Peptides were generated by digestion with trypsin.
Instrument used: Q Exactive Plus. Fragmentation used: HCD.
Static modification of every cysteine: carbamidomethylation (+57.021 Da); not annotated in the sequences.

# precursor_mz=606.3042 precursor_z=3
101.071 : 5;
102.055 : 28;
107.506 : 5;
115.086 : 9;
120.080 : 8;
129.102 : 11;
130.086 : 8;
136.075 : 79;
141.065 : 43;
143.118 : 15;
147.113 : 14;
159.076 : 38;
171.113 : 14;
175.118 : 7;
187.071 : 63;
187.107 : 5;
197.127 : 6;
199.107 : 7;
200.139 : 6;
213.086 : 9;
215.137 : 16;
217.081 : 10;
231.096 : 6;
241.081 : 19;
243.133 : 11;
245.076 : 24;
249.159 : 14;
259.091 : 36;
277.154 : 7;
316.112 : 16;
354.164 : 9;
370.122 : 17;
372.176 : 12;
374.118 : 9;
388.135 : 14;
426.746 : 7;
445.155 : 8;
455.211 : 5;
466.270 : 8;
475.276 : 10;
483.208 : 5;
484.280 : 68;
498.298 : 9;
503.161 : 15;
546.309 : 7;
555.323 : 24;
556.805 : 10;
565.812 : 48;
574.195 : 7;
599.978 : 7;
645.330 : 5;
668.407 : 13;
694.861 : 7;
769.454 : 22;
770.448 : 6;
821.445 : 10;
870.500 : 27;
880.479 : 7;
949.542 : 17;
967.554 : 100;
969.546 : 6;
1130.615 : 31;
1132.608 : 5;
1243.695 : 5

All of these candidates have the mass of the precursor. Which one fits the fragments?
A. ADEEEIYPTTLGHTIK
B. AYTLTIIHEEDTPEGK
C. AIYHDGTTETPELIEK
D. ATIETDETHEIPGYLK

The answer is A, ADEEEIYPTTLGHTIK. Count of matched b and y ions: 15 for A, 1 for B, 2 for C and 1 for D.

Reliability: 99%
Assignments: imm. E (102.055), y1-18 (129.102), y1-17 (130.086), imm. Y (136.075), int LG-28 (143.118), y1 (147.113), a2 (159.076), int LG (171.113), b2 (187.071), int TL-18 (197.127), int PT (199.107), int TL (215.137), int DE-28 (217.081), int EE-28 (231.096), int EE-18 (241.081), int EI (243.133), int DE (245.076), int IY-28 (249.159), int EE (259.091), int IY (277.154), b3 (316.112), int EEI-18 (354.164), int EEE-18 (370.122), int EEI (372.176), int DEE (374.118), int EEE (388.135), y8-18(2+) (426.746), b4 (445.155), y9-18(2+) (475.276), y9(2+) (484.280), y4 (498.298), int DEEE (503.161), y5 (555.323), y10-18(2+) (556.805), y10(2+) (565.812), b5 (574.195), y6 (668.407), y7 (769.454), y8 (870.500), y9-18 (949.542), y9 (967.554), y10 (1130.615), y11 (1243.695)